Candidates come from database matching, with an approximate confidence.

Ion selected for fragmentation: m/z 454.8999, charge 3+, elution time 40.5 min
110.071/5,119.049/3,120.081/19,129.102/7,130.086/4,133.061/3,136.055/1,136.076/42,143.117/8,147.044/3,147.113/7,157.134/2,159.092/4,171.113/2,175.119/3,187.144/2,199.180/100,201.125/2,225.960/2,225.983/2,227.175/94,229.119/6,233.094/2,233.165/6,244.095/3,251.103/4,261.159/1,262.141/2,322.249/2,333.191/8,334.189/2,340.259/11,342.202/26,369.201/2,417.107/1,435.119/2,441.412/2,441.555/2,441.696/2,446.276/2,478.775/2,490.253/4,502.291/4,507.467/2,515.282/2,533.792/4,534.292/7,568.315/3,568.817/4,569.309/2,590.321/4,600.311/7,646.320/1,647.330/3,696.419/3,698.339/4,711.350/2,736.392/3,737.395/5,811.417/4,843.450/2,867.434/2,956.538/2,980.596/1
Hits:
1) YDQLM(+15.99)HLIWK | 99%
Share of listed intensity explained: 23%
Bond coverage: 7 of 9
Order not fixed by the main ion series: D2-Q3, H6-L7
Peak annotations:
110.071,immonium H
129.102,y1-H2O
130.086,y1-NH3
136.076,immonium Y
147.113,y1
159.092,immonium W
251.103,a2
333.191,y2
446.276,y3
478.775,y7++
534.292,y8-NH3++
568.315,y9-CH4SO++
568.817,y9-CH4SO++ isotope
600.311,y9++
696.419,y5
843.450,y6
956.538,y7

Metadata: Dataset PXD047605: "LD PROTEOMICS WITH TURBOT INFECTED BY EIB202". Species: Scophthalmus maximus. Experimental condition: material: liver lipid droplets; time: 48 hours post-injection; treatment: PBS injection (control). Enzyme: trypsin. Precursors were fragmented using HCD; instrument: Q Exactive HF.